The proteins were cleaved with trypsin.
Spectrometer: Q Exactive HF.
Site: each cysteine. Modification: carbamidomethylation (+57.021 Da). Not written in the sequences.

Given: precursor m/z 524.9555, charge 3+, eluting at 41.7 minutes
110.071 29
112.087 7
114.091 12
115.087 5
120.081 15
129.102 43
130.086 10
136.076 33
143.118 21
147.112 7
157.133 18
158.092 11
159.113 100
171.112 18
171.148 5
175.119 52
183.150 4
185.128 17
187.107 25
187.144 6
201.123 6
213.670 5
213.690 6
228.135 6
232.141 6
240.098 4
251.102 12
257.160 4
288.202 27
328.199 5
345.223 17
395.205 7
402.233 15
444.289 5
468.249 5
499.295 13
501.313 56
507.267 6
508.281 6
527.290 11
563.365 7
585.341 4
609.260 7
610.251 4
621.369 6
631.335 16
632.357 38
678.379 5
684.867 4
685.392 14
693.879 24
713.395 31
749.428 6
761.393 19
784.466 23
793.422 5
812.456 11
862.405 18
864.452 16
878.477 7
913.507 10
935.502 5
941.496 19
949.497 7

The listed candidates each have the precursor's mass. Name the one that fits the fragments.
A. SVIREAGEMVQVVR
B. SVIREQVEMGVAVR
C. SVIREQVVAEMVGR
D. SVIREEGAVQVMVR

B
Matched b and y ions: 6 for A, 12 for B, 8 for C and 6 for D.

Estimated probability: 99%
Ion assignments:
175.119: y1
345.223: y3
444.289: y4
501.313: y5
632.357: y6
761.393: y7
693.879: y12++
187.107: b2
585.341: b5
713.395: b6
812.456: b7
941.496: b8
158.092: y1-NH3
257.160: y2-NH3
328.199: y3-NH3
684.867: y12-H2O++
159.113: a2
784.466: a7
913.507: a8
143.118: int VA-CO
171.112: int VA
228.135: int QV
527.290: int IREQ
112.087: Imm-R-NH3